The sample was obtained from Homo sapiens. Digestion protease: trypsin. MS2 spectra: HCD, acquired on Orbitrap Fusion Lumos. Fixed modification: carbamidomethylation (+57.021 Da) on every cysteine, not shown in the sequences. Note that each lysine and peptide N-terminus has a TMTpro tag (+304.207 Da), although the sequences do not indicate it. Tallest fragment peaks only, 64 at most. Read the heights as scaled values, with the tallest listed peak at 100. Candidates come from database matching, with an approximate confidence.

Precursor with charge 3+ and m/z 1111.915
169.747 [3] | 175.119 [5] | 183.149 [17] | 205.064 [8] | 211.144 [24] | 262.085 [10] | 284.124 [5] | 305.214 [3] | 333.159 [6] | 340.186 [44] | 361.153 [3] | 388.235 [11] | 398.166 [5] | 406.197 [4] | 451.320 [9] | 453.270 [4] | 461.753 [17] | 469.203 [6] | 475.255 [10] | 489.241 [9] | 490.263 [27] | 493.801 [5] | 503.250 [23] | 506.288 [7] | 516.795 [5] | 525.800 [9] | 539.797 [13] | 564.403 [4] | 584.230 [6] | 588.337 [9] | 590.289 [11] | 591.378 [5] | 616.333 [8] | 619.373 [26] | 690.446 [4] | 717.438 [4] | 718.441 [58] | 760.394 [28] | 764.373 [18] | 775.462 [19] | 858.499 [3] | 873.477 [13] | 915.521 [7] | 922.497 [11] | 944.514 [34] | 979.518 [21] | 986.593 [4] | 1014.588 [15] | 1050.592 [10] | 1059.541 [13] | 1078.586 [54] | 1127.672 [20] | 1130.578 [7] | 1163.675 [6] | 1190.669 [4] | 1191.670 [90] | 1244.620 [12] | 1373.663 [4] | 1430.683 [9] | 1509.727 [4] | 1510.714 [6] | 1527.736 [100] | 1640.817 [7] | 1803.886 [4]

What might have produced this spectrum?
* SNLVGM[+15.9949]GVIPLEYLPGENADALGLTGQER	0.99

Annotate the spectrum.
175.119 y1, 183.149 int IP-CO, 205.064 int GM[+15.9949], 211.144 int IP, 262.085 int GM[+15.9949]G, 284.124 int PGE, 305.214 tag ion, 340.186 int PLE, 361.153 int VGM[+15.9949]G, 398.166 int PGEN, 406.197 int LEY, 453.270 int IPLE, 469.203 int PGENA, 489.241 y4, 503.250 int PLEY, 506.288 b2, 584.230 int PGENAD, 590.289 y5, 591.378 a3, 616.333 int PLEYL, 619.373 b3, 690.446 a4, 718.441 b4, 760.394 y7, 764.373 y15++, 775.462 b5, 858.499 b6-CH4SO, 873.477 y8, 915.521 b7-CH4SO, 922.497 b6, 944.514 y9, 979.518 b7, 1014.588 b8-CH4SO, 1050.592 a8, 1059.541 y10, 1078.586 b8, 1127.672 b9-CH4SO, 1130.578 y11, 1163.675 a9, 1191.670 b9, 1244.620 y12, 1373.663 y13, 1430.683 y14, 1509.727 y15-H2O, 1510.714 y15-NH3, 1527.736 y15, 1640.817 y16, 1803.886 y17

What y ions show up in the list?
y1, y4, y5, y7, y8, y9, y10, y11, y12, y13, y14, y15, y16 and y17.